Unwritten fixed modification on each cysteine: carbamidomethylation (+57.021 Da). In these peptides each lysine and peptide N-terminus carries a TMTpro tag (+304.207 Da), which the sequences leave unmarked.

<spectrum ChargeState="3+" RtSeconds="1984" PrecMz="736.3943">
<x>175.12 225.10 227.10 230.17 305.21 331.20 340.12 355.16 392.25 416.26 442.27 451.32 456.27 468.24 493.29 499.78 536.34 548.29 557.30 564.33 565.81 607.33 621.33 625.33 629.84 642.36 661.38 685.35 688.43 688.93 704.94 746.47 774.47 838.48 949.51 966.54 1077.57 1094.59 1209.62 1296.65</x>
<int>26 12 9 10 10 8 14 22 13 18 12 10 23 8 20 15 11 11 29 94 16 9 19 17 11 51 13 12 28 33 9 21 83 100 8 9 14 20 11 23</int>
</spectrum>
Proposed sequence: STAPLHSDQQPVPEQLR
Confidence: high, 99%
Also possible: none in contention
Mods: only the fixed ones
Chemical formula: C89[13C]7H156N26[15N]2O31
Monoisotopic mass: 2206.1667 Da
Precursor mass error: -2.5 ppm
Intensity explained: 83%
Bond coverage: 13 of 16
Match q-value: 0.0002
Species: Rattus norvegicus
Stretches of unproven order: P11-V12, P13-E14, Q15-L16
Fragment ions: y1 175.12 | internal HS 225.10 | internal PE 227.10 | cleaved tag 305.21 | internal HSD 340.12 | internal PEQ 355.16 | b1 392.25 | y3 416.26 | b6++ 456.27 | internal PEQL 468.24 | b2 493.29 | b7++ 499.78 | a3 536.34 | b8-H2O++ 548.29 | b8++ 557.30 | b3 564.33 | b9++ 621.33 | y5-NH3 625.33 | y5 642.36 | b4 661.38 | b10++ 685.35 | a5 746.47 | b5 774.47 | y7 838.48 | y8-NH3 949.51 | y8 966.54 | y9-NH3 1077.57 | y9 1094.59 | y10 1209.62 | y11 1296.65

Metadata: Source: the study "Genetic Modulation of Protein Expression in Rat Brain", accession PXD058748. The biological source of the sample is Rattus norvegicus. The sample: material: whole brain. Proteins were cut into peptides with trypsin. Precursors were fragmented using HCD; instrument: Orbitrap Fusion.